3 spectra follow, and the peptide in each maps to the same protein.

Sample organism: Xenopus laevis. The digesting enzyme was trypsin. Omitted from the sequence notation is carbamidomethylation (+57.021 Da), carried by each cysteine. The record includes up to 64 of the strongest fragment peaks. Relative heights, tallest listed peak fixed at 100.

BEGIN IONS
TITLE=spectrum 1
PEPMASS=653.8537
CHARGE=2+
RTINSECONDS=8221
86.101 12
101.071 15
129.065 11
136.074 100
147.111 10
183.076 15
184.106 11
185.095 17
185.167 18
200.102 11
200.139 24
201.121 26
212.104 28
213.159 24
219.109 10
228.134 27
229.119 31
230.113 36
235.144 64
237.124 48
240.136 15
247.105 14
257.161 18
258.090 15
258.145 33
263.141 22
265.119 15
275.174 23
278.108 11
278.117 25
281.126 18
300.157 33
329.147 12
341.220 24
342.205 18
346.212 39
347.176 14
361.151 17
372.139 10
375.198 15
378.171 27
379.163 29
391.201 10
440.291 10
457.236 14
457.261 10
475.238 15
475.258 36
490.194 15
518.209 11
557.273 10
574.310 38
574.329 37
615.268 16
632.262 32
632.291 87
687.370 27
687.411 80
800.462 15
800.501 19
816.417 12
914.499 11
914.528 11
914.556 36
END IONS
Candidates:
  GATYNIIVEAQK (very strong, 99%)
Fragment annotation: 101.071 [a2], 129.065 [b2], 136.074 [immonium Y], 147.111 [y1], 212.104 [b3-18], 230.113 [b3], 257.161 [y2-18], 258.145 [y2-17], 275.174 [y2], 300.157 [VEA internal], 329.147 [EAQ internal], 341.220 [NII internal], 342.205 [IVE internal], 346.212 [y3], 361.151 [TYN-18 internal], 379.163 [TYN internal], 391.201 [YNI internal], 440.291 [NIIV internal], 457.236 [y4-18], 475.258 [y4], 490.194 [b5-17], 574.329 [y5], 687.411 [y6], 800.501 [y7], 914.528 [y8]

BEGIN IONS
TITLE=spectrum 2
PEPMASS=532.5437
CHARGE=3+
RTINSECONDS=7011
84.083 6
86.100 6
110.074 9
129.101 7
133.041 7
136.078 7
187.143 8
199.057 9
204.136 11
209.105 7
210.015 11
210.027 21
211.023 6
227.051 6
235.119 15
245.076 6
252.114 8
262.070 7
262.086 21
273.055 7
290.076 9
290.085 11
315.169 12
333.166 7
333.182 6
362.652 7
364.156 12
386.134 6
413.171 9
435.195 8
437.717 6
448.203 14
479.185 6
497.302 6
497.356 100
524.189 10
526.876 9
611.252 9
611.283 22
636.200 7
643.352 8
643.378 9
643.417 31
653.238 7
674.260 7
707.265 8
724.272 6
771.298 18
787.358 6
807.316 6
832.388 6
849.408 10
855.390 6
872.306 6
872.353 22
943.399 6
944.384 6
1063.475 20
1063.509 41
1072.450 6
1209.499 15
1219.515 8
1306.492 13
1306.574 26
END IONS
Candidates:
  CEPHEATCYDEGK (very strong, 99%)
Fragment annotation: 84.083 [immonium K-17], 110.074 [immonium H], 129.101 [y1-18], 133.041 [a1], 136.078 [immonium Y], 204.136 [y2], 262.086 [a2], 290.085 [b2], 315.169 [y3-18], 333.182 [y3], 362.652 [b6^2], 413.171 [b7^2], 448.203 [y4], 524.189 [b4], 526.876 [prec-17^3], 611.252 [y5], 653.238 [b5], 724.272 [b6], 771.298 [y6], 807.316 [b7-18], 872.353 [y7], 943.399 [y8], 1072.450 [y9], 1209.499 [y10], 1306.574 [y11]

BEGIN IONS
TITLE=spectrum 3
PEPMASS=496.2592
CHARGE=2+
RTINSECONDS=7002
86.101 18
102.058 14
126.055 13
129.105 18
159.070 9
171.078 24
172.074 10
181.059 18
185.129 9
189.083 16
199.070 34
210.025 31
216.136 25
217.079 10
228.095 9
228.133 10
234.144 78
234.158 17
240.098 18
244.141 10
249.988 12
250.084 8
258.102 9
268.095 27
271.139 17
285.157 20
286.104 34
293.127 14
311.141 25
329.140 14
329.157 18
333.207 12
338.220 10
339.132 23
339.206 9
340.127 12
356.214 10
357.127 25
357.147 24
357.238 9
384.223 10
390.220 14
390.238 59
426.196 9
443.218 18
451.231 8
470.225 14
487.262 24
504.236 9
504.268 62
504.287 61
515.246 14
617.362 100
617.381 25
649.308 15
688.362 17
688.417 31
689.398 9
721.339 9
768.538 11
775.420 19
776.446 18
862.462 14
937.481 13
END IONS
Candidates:
  ESSALNGVSK (very strong, 99%)
Fragment annotation: 102.058 [a1], 129.105 [y1-18], 172.074 [NG internal], 185.129 [AL internal], 189.083 [a2], 199.070 [b2-18], 216.136 [y2-18], 217.079 [b2], 228.133 [LN internal], 234.144 [y2], 271.139 [NGV internal], 285.157 [LNG internal], 286.104 [b3-18], 333.207 [y3], 357.147 [b4-18], 384.223 [LNGV internal], 390.238 [y4], 470.225 [b5-18], 487.262 [prec-18^2], 504.287 [y5], 617.362 [y6], 688.417 [y7], 775.420 [y8], 862.462 [y9]

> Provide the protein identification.
Fibronectin (LOC121393057, A0A1L8EWN9).